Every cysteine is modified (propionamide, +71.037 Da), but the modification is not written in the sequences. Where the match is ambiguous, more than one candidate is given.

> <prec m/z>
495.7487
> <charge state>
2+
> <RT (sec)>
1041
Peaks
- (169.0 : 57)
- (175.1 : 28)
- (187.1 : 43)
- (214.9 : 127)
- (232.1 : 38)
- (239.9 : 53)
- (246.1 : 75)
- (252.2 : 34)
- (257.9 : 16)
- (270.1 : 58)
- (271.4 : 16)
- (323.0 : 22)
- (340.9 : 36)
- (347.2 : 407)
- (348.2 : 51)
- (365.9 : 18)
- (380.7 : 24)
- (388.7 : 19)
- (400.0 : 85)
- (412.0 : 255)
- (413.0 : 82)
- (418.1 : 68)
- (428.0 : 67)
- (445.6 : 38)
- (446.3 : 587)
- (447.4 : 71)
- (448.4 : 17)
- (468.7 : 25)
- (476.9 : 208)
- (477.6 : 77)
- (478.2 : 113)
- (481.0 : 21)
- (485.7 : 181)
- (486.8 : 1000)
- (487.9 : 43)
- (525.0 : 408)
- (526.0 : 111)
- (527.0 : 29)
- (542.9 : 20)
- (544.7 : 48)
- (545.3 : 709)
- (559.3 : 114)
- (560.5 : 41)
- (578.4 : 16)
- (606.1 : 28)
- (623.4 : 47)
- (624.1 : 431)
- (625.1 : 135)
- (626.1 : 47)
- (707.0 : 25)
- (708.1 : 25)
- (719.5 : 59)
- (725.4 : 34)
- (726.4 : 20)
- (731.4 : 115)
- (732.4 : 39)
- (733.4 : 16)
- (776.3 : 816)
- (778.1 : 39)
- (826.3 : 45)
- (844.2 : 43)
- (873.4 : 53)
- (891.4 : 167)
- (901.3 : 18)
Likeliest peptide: VDGCPSTLK 99%
Molecular formula: C41H71N11O15S | Error: -2.4 ppm | Cleavages seen: 5 of 8 | Taxon: Desulfovibrio falkowii | Neutral mass: 989.483 Da
Peak labels: 486.8 -> p-H2O²⁺; 776.3 -> y7; 545.3 -> y5; 446.3 -> b4 or y8²⁺; 891.4 -> y8; 214.9 -> b2; 731.4 -> b7; 418.1 -> a4; 428.0 -> b4-H2O; 719.5 -> y6; 873.4 -> y8-H2O; 826.3 -> b8-H2O; 187.1 -> a2; 732.4 -> b7 13C

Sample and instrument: Sample species: Desulfovibrio falkowii. Sample conditions: strain: G11 (DSM 7057); material: cells; medium: heterotrophic (acetate/H2/CO2/sulphate); time: late exponential phase. Peptides were produced with trypsin as the protease. Tandem mass spectra were obtained on LTQ Orbitrap by means of CID fragmentation. Fragment masses are of low resolution, good to about 0.5 m/z.